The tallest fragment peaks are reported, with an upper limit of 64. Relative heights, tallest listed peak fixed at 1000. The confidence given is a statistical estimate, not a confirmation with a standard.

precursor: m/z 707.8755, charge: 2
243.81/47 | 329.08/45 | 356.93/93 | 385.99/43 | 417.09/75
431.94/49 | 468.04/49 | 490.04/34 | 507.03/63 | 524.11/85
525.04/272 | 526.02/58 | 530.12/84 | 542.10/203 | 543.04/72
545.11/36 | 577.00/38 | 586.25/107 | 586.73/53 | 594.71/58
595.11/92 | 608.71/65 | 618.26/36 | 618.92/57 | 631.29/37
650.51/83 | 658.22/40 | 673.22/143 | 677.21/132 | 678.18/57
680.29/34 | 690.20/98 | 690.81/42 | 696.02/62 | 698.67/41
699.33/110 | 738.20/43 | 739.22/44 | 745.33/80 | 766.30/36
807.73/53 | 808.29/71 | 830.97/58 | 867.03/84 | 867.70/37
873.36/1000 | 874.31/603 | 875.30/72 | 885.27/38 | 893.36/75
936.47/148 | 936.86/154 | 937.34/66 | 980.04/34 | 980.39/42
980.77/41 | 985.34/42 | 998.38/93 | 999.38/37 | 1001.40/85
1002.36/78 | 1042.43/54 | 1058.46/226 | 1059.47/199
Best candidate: N[Deamidated]GALGQPVFINAGR (confidence 0.98)
Share of listed intensity explained: 57%
Bond coverage: 8 of 13
Residues the ladder does not order: G2-A3, P7-V8, N11-R14
Fragment assignments:
  417.09 y4
  530.12 y5
  677.21 y6
  873.36 y8
  1001.40 y9
  1058.46 y10
  586.25 y11++
  650.51 y13++
  356.93 b4
  542.10 b6
  738.20 b8
  885.27 b9
  998.38 b10
  524.11 b6-H2O
  525.04 b6-NH3
  980.39 b10-H2O
  329.08 a4
  385.99 a5
  526.02 b6-NH3 isotope
  543.04 b6 isotope
  678.18 y6 isotope
  874.31 y8 isotope
  999.38 b10 isotope

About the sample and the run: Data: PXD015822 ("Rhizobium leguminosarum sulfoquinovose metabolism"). Organism of origin: Rhizobium cf. leguminosarum. The study examines how Rhizobium leguminosarum metabolises sulfoquinovose by comparing whole-cell proteomes of cultures grown with and without sulfoquinovose. Five biological replicates per growth condition were analysed by label-free quantification. Experimental condition: material: whole cell lysate; treatment: sulfoquinovose. Proteolytic enzyme: trypsin. Note that the data were acquired on LTQ Orbitrap Elite with CID fragmentation. Fragment tolerance: 0.5 m/z.